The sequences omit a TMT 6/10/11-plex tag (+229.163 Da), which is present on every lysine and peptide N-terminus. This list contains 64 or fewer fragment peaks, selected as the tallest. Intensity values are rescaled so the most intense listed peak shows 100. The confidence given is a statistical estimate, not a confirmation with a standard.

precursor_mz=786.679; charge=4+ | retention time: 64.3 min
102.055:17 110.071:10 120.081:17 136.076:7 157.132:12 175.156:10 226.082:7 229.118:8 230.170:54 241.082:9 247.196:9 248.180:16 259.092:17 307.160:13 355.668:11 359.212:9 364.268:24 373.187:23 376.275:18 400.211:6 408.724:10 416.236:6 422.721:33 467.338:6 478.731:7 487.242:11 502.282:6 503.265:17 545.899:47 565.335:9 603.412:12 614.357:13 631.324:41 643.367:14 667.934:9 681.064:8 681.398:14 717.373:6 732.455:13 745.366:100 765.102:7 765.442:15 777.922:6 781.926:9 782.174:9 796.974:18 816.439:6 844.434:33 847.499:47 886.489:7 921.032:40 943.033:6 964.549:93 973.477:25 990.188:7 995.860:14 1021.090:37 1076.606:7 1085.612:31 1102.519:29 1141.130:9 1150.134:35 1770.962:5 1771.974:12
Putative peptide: EGSQNVEELSFTEEEN[Deamidated]KKK via the M+1 peak (confidence 90%)
Molecular formula: C125[13C]16H228N28[15N]4O47 | Cleavages seen: 17 of 18 | Source protein: Eukaryotic translation initiation factor 2-alpha kinase PK4 (PK4, C6KTB8) | Location: 907-925 | Organism: Plasmodium falciparum | Precursor neutral mass: 3142.687 Da (M+1 peak) | Stretches of unproven order: none
Matched peaks: 376.275 -> y(1) +K, 545.899 -> y(3)++ +KK, 364.268 -> y(3)+++, 603.412 -> y(4)++ +N[Deamidated], 667.934 -> y(5)++ +E, 732.455 -> y(6)++ +E, 796.974 -> y(7)++ +E, 847.499 -> y(8)++ +T, 565.335 -> y(8)+++, 921.032 -> y(9)++ +F, 614.357 -> y(9)+++, 964.549 -> y(10)++ +S, 643.367 -> y(10)+++, 1021.090 -> y(11)++ +L, 681.064 -> y(11)+++, 1085.612 -> y(12)++ +E, 1150.134 -> y(13)++ +E, 359.212 -> b(1) +E, 416.236 -> b(2) +G, 503.265 -> b(3) +S, 631.324 -> b(4) +Q, 745.366 -> b(5) +N, 844.434 -> b(6) +V, 973.477 -> b(7) +E, 1102.519 -> b(8) +E, 1076.606 -> y(12)-H2O++, 1141.130 -> y(13)-H2O++, 717.373 -> a(5), 816.439 -> a(6), 781.926 -> precursor-H2O++++, 782.174 -> precursor-NH3++++, 229.118 -> int. VE, 241.082 -> int. EE-H2O, 259.092 -> int. EE, 102.055 -> imm. E, 120.081 -> imm. F, 230.170 -> cleaved tag, 681.398 -> y(11)+++ isotope

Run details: Species sampled: Plasmodium falciparum. The sample: material: schizont-infected erythrocytes; genotype: PfAIP-2xFKBP-GFP with mCherry-FRB-BirA* ligase; extract: streptavidin enrichment of biotinylated proteins; method: TMT labelling, nanoLC-MS/MS Q Exactive Plus, positive DDA; mixed samples: rapalog-treated and untreated. Protein digestion was performed with trypsin.